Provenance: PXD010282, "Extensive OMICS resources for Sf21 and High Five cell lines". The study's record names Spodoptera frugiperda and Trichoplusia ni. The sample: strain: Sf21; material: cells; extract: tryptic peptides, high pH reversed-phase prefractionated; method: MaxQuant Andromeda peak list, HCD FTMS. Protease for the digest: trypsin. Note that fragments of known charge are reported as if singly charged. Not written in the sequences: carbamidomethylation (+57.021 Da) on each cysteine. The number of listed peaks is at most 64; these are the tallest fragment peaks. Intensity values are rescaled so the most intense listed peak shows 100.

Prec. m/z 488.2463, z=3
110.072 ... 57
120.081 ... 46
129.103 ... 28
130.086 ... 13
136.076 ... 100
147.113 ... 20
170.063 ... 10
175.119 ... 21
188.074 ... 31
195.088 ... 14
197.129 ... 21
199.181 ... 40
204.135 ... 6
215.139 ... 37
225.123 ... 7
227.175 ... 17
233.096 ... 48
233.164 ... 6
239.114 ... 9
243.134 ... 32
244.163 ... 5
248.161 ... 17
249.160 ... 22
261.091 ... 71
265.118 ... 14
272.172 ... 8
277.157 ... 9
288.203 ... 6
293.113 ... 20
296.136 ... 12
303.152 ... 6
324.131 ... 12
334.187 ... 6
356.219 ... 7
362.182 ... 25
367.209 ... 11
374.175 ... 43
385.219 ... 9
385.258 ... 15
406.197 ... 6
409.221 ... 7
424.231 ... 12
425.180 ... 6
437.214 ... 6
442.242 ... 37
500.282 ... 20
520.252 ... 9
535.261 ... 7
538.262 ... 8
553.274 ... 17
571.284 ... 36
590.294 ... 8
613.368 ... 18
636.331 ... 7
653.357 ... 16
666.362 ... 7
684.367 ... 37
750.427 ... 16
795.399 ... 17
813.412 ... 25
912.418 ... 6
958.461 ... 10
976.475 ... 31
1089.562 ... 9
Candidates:
#1 MELLYELEGHTK [99%]
Modifications: none
Intensity explained: 73%
Taxon: Spodoptera frugiperda
Measured neutral mass: 1461.717 Da
Stretches of unproven order: M1-E2
Marked peaks: 136.076 (Y immonium); 261.091 (b2); 110.072 (H immonium); 233.096 (a2); 374.175 (b3); 199.181 (int LL-CO); 684.367 (y6); 442.242 (y4); 215.139 (int EL-CO); 571.284 (y5); 243.134 (int EL); 976.475 (y8); 129.103 (y1-H2O); 813.412 (y7); 249.160 (int LY-CO); 147.113 (y1); 293.113 (int YE); 553.274 (y5-H2O); 795.399 (y7-H2O); 248.161 (y2); 227.175 (int LL); 265.118 (int YE-CO); 195.088 (int GH); 130.086 (y1-NH3); 296.136 (int GHT); 324.131 (int EGH); 424.231 (y4-H2O); 367.209 (y3-H2O); 958.461 (y8-H2O); 385.219 (y3); 277.157 (int LY); 239.114 (int HT); 1089.562 (y9); 356.219 (int ELL); 225.123 (int EL-H2O); 666.362 (y6-H2O); 425.180 (int EGHT); 406.197 (int LYE); 437.214 (int LEGH)